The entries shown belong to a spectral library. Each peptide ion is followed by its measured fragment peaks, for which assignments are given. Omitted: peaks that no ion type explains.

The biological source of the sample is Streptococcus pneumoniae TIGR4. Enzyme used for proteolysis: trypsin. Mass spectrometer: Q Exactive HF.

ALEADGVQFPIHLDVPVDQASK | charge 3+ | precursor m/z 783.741
216.13 13 y2-H2O
234.14 33 y2
272.12 21 int. DGV
285.16 20 int. GVQ
298.11 16 int. EAD-H2O
305.18 22 y3
312.15 15 int. DVP
314.17 35 b3
316.11 10 int. EAD
343.16 11 int. VDQ
366.18 9 int. HLD
415.23 14 y4-H2O
416.22 23 y4-NH3
433.24 37 y4
461.28 10 int. PIHL
511.25 9 int. PVDQA
548.26 29 y5
557.27 9 b6
576.32 21 int. PIHLD
604.82 21 y11^2+
675.39 22 int. PIHLDV
709.89 22 y13^2+
726.37 12 y7-H2O
744.39 100 y7
838.43 11 y15-H2O^2+
838.93 13 y15-NH3^2+
843.46 34 y8
925.48 11 y17^2+
958.47 45 y9
1071.56 30 y10
1208.63 32 y11
1321.69 14 y12
1565.82 14 y14
How sure: confident, 99%

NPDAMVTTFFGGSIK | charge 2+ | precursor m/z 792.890
120.08 73 immonium F
129.10 40 y1-H2O
147.11 35 y1
195.08 47 b2-NH3
212.10 76 b2
221.13 38 int. TF-CO
249.12 30 int. TF
284.12 52 int. PDA
309.12 37 b3-H2O
310.11 62 b3-NH3
327.12 44 b3
381.15 96 b4-NH3
398.17 70 b4
415.16 34 int. PDAM
461.27 39 y5
608.34 51 y6
755.41 59 y7
856.44 59 y8
957.49 100 y9
1056.56 78 y10
How sure: confident, 99%

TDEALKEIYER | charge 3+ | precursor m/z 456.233
102.06 46 immonium E
175.12 78 y1
217.08 79 b2
316.11 42 int. DEA
467.23 74 y3
580.30 96 y4
709.35 100 y5
837.44 63 y6
How sure: confident, 99%

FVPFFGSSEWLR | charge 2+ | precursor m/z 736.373
120.08 91 immonium F
175.12 24 y1
217.13 100 int. PF-CO
219.15 33 a2
245.13 61 int. PF
474.28 20 y3
834.40 69 y7
981.49 92 y8
1128.54 34 y9
1225.62 24 y10
How sure: confident, 99%